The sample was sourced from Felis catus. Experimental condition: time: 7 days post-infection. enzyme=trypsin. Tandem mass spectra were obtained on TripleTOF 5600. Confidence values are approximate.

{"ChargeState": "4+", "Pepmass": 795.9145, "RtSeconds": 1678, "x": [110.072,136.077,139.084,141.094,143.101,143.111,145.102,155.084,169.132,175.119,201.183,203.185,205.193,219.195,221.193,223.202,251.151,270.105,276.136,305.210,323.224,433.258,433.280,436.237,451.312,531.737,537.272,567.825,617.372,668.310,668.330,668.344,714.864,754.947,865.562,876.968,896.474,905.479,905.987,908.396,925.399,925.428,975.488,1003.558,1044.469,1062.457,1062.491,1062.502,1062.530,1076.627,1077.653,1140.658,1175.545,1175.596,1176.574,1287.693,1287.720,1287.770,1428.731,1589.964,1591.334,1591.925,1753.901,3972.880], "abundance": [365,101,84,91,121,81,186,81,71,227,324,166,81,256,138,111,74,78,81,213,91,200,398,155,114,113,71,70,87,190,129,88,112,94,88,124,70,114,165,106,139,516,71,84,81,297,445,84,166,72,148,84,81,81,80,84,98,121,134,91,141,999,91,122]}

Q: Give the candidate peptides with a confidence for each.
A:
1. [iTRAQ8plex]-QK[iTRAQ8plex]PDGVFQEDGPVIHQEMTGGFR | high

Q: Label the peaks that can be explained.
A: 175.119 is y1; 436.237 is y4; 537.272 is y5; 668.310 is y6; 925.428 is y8; 1062.491 is y9; 531.737 is y9(2+); 1175.545 is y10; 1428.731 is y13; 714.864 is y13(2+); 865.562 is b2; 1077.653 is b4; 617.372 is b6(2+); 754.947 is b8(2+); 876.968 is b10(2+); 905.479 is b11(2+); 1003.558 is b13(2+); 908.396 is y8-NH3; 1044.469 is y9-H2O; 896.474 is b11-H2O(2+); 110.072 is immonium H; 905.987 is b11(2+) iso1